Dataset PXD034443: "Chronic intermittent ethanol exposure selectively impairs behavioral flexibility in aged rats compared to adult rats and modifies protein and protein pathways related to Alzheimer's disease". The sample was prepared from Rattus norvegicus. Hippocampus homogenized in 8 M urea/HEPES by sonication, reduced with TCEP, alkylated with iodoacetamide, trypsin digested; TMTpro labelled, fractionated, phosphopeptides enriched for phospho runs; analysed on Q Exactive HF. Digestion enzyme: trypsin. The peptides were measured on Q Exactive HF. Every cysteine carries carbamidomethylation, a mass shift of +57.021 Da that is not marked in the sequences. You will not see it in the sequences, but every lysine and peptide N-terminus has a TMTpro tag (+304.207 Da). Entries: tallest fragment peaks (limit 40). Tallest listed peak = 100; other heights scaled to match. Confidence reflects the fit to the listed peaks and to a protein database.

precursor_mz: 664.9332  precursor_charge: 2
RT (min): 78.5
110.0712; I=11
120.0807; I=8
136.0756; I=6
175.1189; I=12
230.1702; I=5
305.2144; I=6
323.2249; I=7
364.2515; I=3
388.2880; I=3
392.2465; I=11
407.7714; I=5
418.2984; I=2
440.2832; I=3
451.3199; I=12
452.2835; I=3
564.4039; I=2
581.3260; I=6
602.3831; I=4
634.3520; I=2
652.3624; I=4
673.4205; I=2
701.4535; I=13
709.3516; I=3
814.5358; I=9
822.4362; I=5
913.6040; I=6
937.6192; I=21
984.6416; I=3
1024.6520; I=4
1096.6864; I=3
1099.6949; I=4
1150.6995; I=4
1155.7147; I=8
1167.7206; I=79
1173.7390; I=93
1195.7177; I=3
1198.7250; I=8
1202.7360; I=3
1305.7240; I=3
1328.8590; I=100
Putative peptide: SPLVLVAVAR (prob. 99%)
Elemental formula: C55[13C]7H110N14[15N]2O15; Precursor mass error: +0.5 ppm; Protein: Vacuolar fusion protein MON1 homolog (Mon1a, B1WC06); Protein positions: 215-224; Taxon: Rattus norvegicus; Neutral mass: 1327.852 Da
Annotation:
| m/z | ion |
|---|---|
| 175.1189 | y(1) |
| 937.6192 | y(9) |
| 392.2465 | b(1) |
| 602.3831 | b(3) |
| 701.4535 | b(4) |
| 814.5358 | b(5) |
| 913.6040 | b(6) |
| 984.6416 | b(7) |
| 1328.8590 | precursor |
| 305.2144 | cleaved tag |